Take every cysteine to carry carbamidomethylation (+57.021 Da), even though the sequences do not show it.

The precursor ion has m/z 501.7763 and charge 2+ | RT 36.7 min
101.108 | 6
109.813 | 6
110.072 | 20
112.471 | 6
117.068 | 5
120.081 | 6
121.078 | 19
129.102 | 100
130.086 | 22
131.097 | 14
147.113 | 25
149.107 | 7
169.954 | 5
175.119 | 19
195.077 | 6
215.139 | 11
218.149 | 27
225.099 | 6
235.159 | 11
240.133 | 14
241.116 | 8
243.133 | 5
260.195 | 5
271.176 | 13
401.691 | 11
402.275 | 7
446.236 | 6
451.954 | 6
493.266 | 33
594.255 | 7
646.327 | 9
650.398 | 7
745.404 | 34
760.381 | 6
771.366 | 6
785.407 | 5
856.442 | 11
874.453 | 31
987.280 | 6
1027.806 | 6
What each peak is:
147.113	y1 +K
218.149	y2 +A
402.275	y4 +AL
745.404	y7 +VED
874.453	y8 +E
785.407	b7
856.442	b8 +A
129.102	y1-H2O
130.086	y1-NH3
240.133	b2-H2O
241.116	b2-NH3
101.108	a1
493.266	prec-NH3(2+)
Best match: KEVEDALAK 0.99
Modifications: none | Molecular formula: C43H75N11O16 | Calculated monoisotopic mass: 1001.5393 Da | Error: -1.3 ppm | Share of listed intensity explained: 58% | Bond coverage: 5 of 8

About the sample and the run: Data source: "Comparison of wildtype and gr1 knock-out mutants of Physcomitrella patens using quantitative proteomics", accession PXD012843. The biological source of the sample is Physcomitrium patens. Recorded for this sample: material: protonema; treatment: low light; mixed genotypes: wild type background (plastid roGFP2 sensor line) and gr1 knockout. Proteolytic enzyme: trypsin. Instrument and fragmentation method: Q Exactive, HCD.